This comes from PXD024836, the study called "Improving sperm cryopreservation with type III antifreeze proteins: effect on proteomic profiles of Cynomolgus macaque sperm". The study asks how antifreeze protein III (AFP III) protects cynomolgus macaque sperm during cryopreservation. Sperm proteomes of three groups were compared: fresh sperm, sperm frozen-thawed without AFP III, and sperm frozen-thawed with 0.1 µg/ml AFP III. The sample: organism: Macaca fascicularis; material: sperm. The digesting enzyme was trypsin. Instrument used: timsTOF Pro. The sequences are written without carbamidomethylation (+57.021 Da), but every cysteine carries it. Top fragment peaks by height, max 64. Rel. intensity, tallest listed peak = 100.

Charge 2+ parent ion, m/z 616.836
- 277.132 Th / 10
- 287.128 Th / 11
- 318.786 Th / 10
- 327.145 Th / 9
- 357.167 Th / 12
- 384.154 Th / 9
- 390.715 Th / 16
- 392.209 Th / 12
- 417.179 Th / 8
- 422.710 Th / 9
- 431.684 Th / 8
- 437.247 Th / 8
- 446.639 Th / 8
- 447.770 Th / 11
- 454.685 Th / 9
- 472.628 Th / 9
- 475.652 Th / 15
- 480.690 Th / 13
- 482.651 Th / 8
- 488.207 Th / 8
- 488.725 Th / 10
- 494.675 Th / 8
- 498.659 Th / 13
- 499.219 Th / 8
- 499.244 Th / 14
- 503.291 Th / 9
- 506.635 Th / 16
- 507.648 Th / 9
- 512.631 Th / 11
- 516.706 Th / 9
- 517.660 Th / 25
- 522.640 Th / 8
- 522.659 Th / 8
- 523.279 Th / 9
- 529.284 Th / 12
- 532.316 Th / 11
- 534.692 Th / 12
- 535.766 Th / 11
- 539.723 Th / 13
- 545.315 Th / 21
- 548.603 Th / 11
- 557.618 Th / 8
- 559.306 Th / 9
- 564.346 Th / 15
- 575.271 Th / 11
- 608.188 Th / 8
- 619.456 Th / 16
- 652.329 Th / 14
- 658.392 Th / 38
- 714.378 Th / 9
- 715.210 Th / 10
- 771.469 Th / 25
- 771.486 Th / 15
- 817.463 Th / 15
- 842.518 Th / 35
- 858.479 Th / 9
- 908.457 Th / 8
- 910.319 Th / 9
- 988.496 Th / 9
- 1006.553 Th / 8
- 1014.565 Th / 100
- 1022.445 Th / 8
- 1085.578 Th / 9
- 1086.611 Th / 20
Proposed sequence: FAGDALLALWR [confident, 99%]
Mods: none
Theoretical neutral mass: 1231.6713 Da
Explained intensity: 24%
Cleavages seen: 5 of 10
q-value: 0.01
Neutral mass: 1231.657 Da
Order not fixed by the main ion series: F1-A2, G3-D4, A8-R11
Fragment ions:
- 277.132 Th / 10 ?
- 287.128 Th / 11 ?
- 318.786 Th / 10 ?
- 327.145 Th / 9 ?
- 357.167 Th / 12 ?
- 384.154 Th / 9 ?
- 390.715 Th / 16 ?
- 392.209 Th / 12 ?
- 417.179 Th / 8 ?
- 422.710 Th / 9 ?
- 431.684 Th / 8 ?
- 437.247 Th / 8 ?
- 446.639 Th / 8 ?
- 447.770 Th / 11 ?
- 454.685 Th / 9 ?
- 472.628 Th / 9 ?
- 475.652 Th / 15 ?
- 480.690 Th / 13 ?
- 482.651 Th / 8 ?
- 488.207 Th / 8 ?
- 488.725 Th / 10 ?
- 494.675 Th / 8 ?
- 498.659 Th / 13 ?
- 499.219 Th / 8 ?
- 499.244 Th / 14 ?
- 503.291 Th / 9 ?
- 506.635 Th / 16 ?
- 507.648 Th / 9 ?
- 512.631 Th / 11 ?
- 516.706 Th / 9 ?
- 517.660 Th / 25 ?
- 522.640 Th / 8 ?
- 522.659 Th / 8 ?
- 523.279 Th / 9 ?
- 529.284 Th / 12 ?
- 532.316 Th / 11 ?
- 534.692 Th / 12 ?
- 535.766 Th / 11 ?
- 539.723 Th / 13 ?
- 545.315 Th / 21 y4
- 548.603 Th / 11 ?
- 557.618 Th / 8 ?
- 559.306 Th / 9 ?
- 564.346 Th / 15 ?
- 575.271 Th / 11 ?
- 608.188 Th / 8 ?
- 619.456 Th / 16 ?
- 652.329 Th / 14 ?
- 658.392 Th / 38 y5
- 714.378 Th / 9 ?
- 715.210 Th / 10 ?
- 771.469 Th / 25 ?
- 771.486 Th / 15 y6
- 817.463 Th / 15 ?
- 842.518 Th / 35 y7
- 858.479 Th / 9 ?
- 908.457 Th / 8 ?
- 910.319 Th / 9 ?
- 988.496 Th / 9 ?
- 1006.553 Th / 8 ?
- 1014.565 Th / 100 y9
- 1022.445 Th / 8 ?
- 1085.578 Th / 9 ?
- 1086.611 Th / 20 ?